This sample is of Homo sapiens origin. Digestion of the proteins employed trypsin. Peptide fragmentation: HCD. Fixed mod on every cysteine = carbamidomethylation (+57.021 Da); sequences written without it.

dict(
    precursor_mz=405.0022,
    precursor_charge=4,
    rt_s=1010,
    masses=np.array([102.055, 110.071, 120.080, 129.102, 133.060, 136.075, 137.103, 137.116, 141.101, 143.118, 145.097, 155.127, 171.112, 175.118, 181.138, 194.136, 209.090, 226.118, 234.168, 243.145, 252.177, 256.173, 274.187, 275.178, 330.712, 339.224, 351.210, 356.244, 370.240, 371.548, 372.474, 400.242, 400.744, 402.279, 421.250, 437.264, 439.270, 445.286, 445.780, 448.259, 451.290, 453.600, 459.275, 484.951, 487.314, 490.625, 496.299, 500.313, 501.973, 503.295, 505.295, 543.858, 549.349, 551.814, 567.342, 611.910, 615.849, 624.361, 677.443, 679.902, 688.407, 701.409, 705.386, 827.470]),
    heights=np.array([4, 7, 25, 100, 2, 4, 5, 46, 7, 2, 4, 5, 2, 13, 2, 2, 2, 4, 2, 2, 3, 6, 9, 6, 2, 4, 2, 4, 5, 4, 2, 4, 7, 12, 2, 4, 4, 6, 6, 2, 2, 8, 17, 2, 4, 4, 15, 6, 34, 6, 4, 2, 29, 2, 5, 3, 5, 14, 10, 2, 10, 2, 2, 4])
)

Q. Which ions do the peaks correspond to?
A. 175.118 y1 +R; 274.187 y2 +V; 402.279 y3 +K; 549.349 y4 +F; 275.178 y4^2; 677.443 y5 +K; 339.224 y5^2; 445.780 y7^2 +NV; 503.295 y8^2 +D; 567.342 y9^2 +K; 624.361 y10^2 +N; 688.407 y11^2 +K; 459.275 y11^3; 501.973 y12^3 +K; 421.250 b7^2; 330.712 y5-NH3^2; 437.264 y7-NH3^2; 615.849 y10-NH3^2; 679.902 y11-NH3^2; 400.744 p-NH3^4; 243.145 int. KN; 120.080 F immonium

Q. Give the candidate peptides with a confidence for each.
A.
1) IKKNKDNVKFKVR | confident

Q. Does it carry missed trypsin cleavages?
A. 5, C-terminal to K2, K3, K5, K9 and K11.